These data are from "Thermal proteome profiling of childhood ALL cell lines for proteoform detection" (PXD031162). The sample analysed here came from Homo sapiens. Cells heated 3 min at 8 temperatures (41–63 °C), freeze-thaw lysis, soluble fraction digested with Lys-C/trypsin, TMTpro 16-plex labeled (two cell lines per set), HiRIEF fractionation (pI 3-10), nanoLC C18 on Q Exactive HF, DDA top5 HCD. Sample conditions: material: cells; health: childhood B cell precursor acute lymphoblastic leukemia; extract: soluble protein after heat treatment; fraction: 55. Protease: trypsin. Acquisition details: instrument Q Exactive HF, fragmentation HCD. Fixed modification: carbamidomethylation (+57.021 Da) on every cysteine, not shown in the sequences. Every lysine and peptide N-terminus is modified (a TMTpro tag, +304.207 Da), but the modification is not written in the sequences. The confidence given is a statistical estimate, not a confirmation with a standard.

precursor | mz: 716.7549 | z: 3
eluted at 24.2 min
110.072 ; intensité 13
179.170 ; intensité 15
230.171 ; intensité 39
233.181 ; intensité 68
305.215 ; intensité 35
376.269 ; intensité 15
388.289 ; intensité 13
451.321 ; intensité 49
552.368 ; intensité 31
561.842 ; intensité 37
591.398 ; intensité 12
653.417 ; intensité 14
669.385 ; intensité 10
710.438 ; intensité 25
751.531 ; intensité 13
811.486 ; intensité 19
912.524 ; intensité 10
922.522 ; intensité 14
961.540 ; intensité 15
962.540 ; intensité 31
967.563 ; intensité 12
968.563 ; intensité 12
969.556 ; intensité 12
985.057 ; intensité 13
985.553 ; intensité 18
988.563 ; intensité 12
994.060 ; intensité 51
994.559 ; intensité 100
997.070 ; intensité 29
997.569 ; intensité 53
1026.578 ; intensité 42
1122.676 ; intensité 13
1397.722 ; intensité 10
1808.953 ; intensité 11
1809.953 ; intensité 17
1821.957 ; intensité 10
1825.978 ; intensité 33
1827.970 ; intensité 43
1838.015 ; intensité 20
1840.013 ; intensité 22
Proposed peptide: no peptide assigned